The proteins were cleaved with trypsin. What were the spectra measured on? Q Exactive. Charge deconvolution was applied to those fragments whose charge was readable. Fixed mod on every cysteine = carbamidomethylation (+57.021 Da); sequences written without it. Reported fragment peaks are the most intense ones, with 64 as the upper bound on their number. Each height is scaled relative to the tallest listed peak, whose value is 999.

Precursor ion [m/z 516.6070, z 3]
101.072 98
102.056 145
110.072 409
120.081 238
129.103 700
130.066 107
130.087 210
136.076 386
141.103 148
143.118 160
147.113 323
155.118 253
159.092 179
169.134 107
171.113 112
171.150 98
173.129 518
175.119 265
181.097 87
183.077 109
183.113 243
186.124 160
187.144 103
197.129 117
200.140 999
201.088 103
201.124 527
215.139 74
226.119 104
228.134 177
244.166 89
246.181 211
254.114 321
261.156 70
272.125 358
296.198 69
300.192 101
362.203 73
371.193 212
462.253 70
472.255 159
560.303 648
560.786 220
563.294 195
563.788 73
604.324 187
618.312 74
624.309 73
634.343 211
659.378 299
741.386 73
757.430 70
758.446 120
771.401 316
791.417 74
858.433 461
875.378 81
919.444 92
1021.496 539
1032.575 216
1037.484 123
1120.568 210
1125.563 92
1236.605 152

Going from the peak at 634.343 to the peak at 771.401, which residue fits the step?
The observed gap, 137.058, agrees with the residue mass of histidine (H), 137.059.

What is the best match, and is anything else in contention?
NITVVYSHATSEVK - very strong

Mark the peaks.
- a2, 200.140
- y1-H2O, 129.103
- y9, 1021.496
- y8, 858.433
- imm(H), 110.072
- imm(Y), 136.076
- y1, 147.113
- y7, 771.401
- y10 2+, 560.786
- y2, 246.181
- y6, 634.343
- y10, 1120.568
- y1-NH3, 130.087
- b2, 228.134
- imm(E), 102.056
- internal-TVV, 300.192
- y4, 462.253

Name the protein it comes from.
40S ribosomal protein S27, putative (Tb11.01.1475, Q383V7), residues 43 to 56.